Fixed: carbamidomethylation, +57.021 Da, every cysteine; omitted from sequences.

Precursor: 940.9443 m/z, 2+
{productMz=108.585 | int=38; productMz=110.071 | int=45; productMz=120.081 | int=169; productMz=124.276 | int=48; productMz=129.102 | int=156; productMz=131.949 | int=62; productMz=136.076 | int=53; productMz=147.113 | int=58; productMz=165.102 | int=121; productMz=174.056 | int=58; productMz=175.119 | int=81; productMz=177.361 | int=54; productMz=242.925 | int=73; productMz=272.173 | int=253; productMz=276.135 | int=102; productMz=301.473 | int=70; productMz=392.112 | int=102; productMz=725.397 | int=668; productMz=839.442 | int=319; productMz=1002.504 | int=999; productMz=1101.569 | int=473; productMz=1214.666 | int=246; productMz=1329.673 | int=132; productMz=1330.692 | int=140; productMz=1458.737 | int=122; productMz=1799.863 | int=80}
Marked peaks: 120.081 = imm(F), 136.076 = imm(Y), 175.119 = y1, 272.173 = y2, 276.135 = b2, 392.112 = int M(+15.99)ED, 725.397 = y6, 839.442 = y7, 1002.504 = y8, 1101.569 = y9, 1214.666 = y10, 1329.673 = y11, 1458.737 = y12
Peptide matches: {"FQM(+15.99)EDLVYNPEQVPR": "almost certain"}
Modified residues: oxidation on M3
Calculated mass: 1879.8774 Da
Error: -1.8 ppm
Explained intensity: 79%
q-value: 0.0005
Source protein: Alpha-2-macroglobulin-like protein 1 (A2ML1, A8K2U0)
Location: 419-433
Organism: Homo sapiens
Stretches of unproven order: F1-Q2, P10-V13

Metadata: The sample analysed here came from Homo sapiens. Recorded for this sample: strain: HEK293T; material: cells; treatment: insulin; dose: 100 nM; time: 30 min; extract: anti-FLAG immunoprecipitation. Proteins were subjected to digestion with trypsin. Spectrometer: Orbitrap Fusion Lumos. Fragment m/z values are singly charged equivalents where a charge could be assigned, and as recorded otherwise.